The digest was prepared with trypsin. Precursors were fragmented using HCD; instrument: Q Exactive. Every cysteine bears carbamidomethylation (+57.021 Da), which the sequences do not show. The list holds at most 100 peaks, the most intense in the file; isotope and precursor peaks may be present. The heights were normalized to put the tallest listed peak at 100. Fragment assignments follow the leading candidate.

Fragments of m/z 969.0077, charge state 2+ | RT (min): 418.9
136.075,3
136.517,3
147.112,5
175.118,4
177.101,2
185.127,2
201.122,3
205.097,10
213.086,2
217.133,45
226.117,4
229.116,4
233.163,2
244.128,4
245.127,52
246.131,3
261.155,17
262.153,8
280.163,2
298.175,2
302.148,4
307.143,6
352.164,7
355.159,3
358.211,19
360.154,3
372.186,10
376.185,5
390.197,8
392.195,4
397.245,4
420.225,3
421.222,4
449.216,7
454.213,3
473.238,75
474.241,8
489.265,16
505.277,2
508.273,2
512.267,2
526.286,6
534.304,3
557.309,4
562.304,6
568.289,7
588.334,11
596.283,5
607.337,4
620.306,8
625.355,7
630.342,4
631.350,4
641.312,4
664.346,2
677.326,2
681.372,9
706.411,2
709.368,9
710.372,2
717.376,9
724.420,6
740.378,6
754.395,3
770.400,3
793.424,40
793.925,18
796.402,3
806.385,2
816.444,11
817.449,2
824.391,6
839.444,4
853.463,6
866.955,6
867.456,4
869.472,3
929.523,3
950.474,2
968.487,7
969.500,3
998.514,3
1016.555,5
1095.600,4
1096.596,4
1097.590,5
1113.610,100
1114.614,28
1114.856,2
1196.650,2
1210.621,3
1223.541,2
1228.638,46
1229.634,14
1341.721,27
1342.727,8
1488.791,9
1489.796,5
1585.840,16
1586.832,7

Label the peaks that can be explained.
147.11 = y1 | 177.10 = a2 | 201.12 = SI internal | 205.10 = b2 | 213.09 = DP internal | 217.13 = FP-CO internal | 229.12 = LD internal | 244.13 = y2-NH3 | 245.13 = FP internal | 246.13 = FP internal isotope | 261.16 = y2 | 280.16 = PSI-H2O internal | 298.18 = PSI internal | 302.15 = GFP internal | 352.16 = b3 | 358.21 = PFL internal | 372.19 = y3-H2O | 376.19 = FLD internal | 390.20 = y3 | 392.20 = FPF internal | 397.25 = PSIV internal | 421.22 = a4 | 449.22 = b4 | 473.24 = PFLD internal | 474.24 = PFLD internal isotope | 489.27 = y4 | 505.28 = FPFL internal | 526.29 = PSIVE internal | 557.31 = y10++ | 568.29 = a5 | 588.33 = y5 | 596.28 = b5 | 625.36 = PSIVEV internal | 681.37 = a6 | 709.37 = b6 | 710.37 = b6 isotope | 717.38 = y6 | 793.42 = y14++ | 793.93 = y14++ isotope | 796.40 = a7 | 806.39 = b7-H2O | 816.44 = y7 | 817.45 = y7 isotope | 824.39 = b7 | 866.96 = y15++ | 867.46 = y15++ isotope | 929.52 = y8 | 1016.56 = y9 | 1095.60 = y10-H2O | 1096.60 = y10-H2O isotope | 1113.61 = y10 | 1114.61 = y10 isotope | 1210.62 = y11-H2O | 1228.64 = y11 | 1229.63 = y11 isotope | 1341.72 = y12 | 1342.73 = y12 isotope | 1488.79 = y13 | 1489.80 = y13 isotope | 1585.84 = y14 | 1586.83 = y14 isotope

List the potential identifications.
FGFPFLDPSIVEVVENK (confidence 99%)

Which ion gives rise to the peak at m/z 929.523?
The peak at m/z 929.523 is assigned to y8, which represents the last 8 residues (IVEVVENK), charge 1+.

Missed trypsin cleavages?
Zero missed sites.

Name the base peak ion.
The ion y10 accounts for m/z 1113.610: the last 10 residues (PSIVEVVENK), charge 1+.